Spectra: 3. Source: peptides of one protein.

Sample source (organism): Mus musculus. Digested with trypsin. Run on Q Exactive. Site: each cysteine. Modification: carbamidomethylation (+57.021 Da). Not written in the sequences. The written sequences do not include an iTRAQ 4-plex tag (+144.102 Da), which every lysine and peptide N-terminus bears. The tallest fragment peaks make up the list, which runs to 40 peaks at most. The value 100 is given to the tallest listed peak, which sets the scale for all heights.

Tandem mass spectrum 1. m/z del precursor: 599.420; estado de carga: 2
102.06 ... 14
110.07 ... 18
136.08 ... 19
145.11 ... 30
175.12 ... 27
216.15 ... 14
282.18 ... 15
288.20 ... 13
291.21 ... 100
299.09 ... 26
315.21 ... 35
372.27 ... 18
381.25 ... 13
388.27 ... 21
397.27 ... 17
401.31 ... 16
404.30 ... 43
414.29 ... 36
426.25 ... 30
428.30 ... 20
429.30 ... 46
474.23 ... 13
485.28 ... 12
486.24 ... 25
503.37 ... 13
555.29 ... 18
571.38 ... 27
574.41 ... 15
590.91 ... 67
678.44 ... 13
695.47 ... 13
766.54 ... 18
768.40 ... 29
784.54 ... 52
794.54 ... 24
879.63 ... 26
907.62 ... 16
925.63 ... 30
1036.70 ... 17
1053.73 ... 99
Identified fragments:
- y1, 291.21
- y2, 404.30
- y3, 503.37
- y4, 574.41
- y6, 784.54
- b2, 414.29
- b5, 695.47
- b6, 794.54
- b7, 907.62
- b2-NH3, 397.27
- b5-NH3, 678.44
- a6, 766.54
- a7, 879.63
- precursor-NH3 2+, 590.91
- int(PIA), 282.18
- int(PIAV), 381.25
- intact tag, 145.11
Possible peptides:
1. LRPIAVIK	99%

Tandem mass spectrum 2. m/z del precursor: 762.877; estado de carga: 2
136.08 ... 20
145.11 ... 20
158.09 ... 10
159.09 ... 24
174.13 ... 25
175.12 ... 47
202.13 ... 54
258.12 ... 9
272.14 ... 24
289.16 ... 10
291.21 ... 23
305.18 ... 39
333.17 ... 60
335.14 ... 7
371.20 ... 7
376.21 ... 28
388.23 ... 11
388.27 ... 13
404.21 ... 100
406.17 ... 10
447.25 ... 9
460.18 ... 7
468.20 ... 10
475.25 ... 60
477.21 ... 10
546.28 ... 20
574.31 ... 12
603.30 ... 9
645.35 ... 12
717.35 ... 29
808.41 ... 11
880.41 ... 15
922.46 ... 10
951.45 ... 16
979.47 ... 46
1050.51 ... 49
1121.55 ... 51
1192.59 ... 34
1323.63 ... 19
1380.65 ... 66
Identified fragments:
- y1, 175.12
- y2, 289.16
- y3, 388.23
- y4, 574.31
- y5, 645.35
- y6, 808.41
- y7, 922.46
- y8, 979.47
- y9, 1050.51
- y10, 1121.55
- y11, 1192.59
- y12, 1323.63
- b1, 202.13
- b2, 333.17
- b3, 404.21
- b4, 475.25
- b5, 546.28
- b6, 603.30
- b7, 717.35
- b8, 880.41
- b9, 951.45
- y1-NH3, 158.09
- y2-NH3, 272.14
- y3-NH3, 371.20
- a1, 174.13
- a2, 305.18
- a3, 376.21
- a4, 447.25
- int(AW), 258.12
- int(GNY), 335.14
- int(AGNY), 406.17
- immonium Y, 136.08
- immonium W, 159.09
- intact tag, 145.11
Possible peptides:
1. GMAAAGNYAWVNR	99%

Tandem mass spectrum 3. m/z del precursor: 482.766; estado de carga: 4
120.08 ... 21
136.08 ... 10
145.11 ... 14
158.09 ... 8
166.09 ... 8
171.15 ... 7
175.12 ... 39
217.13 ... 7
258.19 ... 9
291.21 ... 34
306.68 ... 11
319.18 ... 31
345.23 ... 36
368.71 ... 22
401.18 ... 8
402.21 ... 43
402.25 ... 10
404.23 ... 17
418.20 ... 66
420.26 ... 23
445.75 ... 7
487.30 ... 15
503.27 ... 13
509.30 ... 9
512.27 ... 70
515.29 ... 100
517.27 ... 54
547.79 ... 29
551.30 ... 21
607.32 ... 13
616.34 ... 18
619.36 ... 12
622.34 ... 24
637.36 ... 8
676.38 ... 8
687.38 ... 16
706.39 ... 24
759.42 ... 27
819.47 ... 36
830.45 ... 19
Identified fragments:
- y1, 291.21
- y2, 420.26
- y3, 551.30
- y4, 622.34
- b4, 509.30
- b5, 637.36
- b5 2+, 319.18
- b6 2+, 368.71
- b7 2+, 404.23
- b9 2+, 512.27
- b10 2+, 547.79
- y2-H2O, 402.25
- b8-H2O 2+, 445.75
- b9-H2O 2+, 503.27
- intact tag, 145.11
Possible peptides:
1. GLGHQVATDALVAMEK	99%

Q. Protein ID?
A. RNA-splicing ligase RtcB homolog (Rtcb, Q99LF4).

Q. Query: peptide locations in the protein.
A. GLGHQVATDALVAMEK (264-279), GMAAAGNYAWVNR (309-321), LRPIAVIK (497-504).

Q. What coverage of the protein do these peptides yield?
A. 37 of 505 residues; coverage 7%.